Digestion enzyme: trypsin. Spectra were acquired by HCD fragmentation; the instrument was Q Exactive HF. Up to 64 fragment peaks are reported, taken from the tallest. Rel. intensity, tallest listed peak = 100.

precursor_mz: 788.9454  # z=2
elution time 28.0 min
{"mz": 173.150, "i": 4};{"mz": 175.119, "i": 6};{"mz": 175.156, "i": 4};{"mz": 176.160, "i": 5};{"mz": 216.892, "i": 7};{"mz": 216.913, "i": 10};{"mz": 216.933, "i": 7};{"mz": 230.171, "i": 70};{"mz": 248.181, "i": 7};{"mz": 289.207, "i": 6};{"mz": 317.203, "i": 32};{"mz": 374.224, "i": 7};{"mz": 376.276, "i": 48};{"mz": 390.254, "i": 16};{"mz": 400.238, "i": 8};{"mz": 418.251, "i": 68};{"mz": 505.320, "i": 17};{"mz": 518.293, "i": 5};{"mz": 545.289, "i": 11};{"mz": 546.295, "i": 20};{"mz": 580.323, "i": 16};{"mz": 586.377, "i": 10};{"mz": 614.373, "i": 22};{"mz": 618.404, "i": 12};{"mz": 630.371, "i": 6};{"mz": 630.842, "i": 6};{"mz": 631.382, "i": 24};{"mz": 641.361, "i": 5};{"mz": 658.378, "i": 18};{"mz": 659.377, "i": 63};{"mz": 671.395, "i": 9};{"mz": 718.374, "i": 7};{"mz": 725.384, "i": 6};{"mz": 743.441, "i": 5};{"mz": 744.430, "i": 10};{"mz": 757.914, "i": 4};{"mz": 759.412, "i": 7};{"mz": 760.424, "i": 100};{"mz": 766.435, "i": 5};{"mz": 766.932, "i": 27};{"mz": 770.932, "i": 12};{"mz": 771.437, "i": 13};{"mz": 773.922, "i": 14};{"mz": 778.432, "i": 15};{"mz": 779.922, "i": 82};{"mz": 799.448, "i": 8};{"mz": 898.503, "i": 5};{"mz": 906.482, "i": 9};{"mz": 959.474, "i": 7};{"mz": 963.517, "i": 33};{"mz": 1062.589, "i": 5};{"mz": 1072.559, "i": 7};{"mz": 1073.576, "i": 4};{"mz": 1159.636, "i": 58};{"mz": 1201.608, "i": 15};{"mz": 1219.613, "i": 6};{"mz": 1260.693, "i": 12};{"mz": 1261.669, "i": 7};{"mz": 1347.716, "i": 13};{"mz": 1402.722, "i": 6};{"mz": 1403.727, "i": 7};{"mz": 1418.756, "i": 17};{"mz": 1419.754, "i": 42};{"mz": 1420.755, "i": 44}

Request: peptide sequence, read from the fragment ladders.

Precursor record: m/z 788.9454 | charge 2+ | neutral mass 1575.876 Da.

y fragments, read from the C-terminus, starting with one water and one proton (19.018):
y1 376.276: +357.258 = K(+229.16)
y2 505.320: +129.044 = E
y3 618.404: +113.084 = L/I
y4 778.432: +160.028 = C(+57.02)
y6 963.517: +185.085 = perhaps A + N, or G + Q (order unknown)
y7 1062.589: +99.072 = V
y8 1159.636: +97.047 = P
y9 1260.693: +101.057 = T
Mass difference, last y ion to MH+: 316.19 = S with the terminal +229.16

b series (read from the N-terminus; start 1.007, a proton):
b1 317.203: +316.196 = S with the terminal +229.16
b2 418.251: +101.048 = T
b4 614.373: +196.122 = perhaps P + V (order unknown)
b5 671.395: +57.022 = G
b6 799.448: +128.053 = Q
b7 959.474: +160.026 = C(+57.02)
b8 1072.559: +113.085 = L/I
b9 1201.608: +129.049 = E
Whole peptide (MH+, less water) minus the last b ion: 357.26 = K(+229.16)

The matching sequence is (tmt)-STPVGQC(cam)LEK(tmt), which has a calculated mass of 1575.870 Da. The steps do not tell L from I, so the letters chosen there are not shown by the ladders.

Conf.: almost certain
Marked peaks: cleaved tag (230.171), a1+ (289.207), b1+ (317.203), y1+ (376.276), a2+ (390.254), b2-H2O+ (400.238), b2+ (418.251), y2+ (505.320), y8++ (580.323), a4+ (586.377), b4+ (614.373), y3+ (618.404), y9++ (630.842), b5+ (671.395), y4-H2O+ (760.424), y4+ (778.432), b6+ (799.448), b7+ (959.474), y6+ (963.517), y7+ (1062.589), b8+ (1072.559), y8+ (1159.636), b9+ (1201.608), y9+ (1260.693)